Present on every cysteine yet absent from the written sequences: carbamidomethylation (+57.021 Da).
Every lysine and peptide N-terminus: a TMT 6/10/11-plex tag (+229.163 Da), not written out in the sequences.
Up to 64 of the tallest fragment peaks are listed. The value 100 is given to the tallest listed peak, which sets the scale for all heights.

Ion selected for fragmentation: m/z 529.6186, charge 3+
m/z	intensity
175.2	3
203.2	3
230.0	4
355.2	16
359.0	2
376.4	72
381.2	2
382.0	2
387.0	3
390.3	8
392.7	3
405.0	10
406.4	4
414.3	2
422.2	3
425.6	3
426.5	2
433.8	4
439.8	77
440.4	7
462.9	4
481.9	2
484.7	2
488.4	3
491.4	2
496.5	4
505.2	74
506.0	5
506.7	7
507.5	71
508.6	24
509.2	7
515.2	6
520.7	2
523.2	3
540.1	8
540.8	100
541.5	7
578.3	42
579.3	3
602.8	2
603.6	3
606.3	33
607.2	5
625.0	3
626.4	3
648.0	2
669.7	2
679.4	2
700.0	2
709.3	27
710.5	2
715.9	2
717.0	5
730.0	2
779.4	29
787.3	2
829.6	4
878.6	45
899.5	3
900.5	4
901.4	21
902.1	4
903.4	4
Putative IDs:
  SYNGGAVMAMK 99%
Modified residues: only the fixed ones; Chemical formula: C63[13C]8H117N15[15N]2O19S2; Calculated mass: 1585.8362 Da; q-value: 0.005; Neutral mass: 1585.834 Da; Cleavage: one end was not made by the enzyme
Labelled peaks:
376.4: y(1)+
405.0: y(5)++
439.8: b(7)++
505.2: b(8)++
507.5: y(2)+
508.6: y(2)+ M+1
540.8: b(9)++
578.3: y(3)+
579.3: y(3)+ M+1
606.3: b(10)++
709.3: y(4)+
710.5: y(4)+ M+1
779.4: b(6)+
878.6: b(7)+

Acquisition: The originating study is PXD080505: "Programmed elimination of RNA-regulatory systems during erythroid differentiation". Organisms in this study: Homo sapiens and Mus musculus. The enzyme used for digestion was trypsin. Fragmented by CID. Fragment m/z values are accurate only to about 0.5.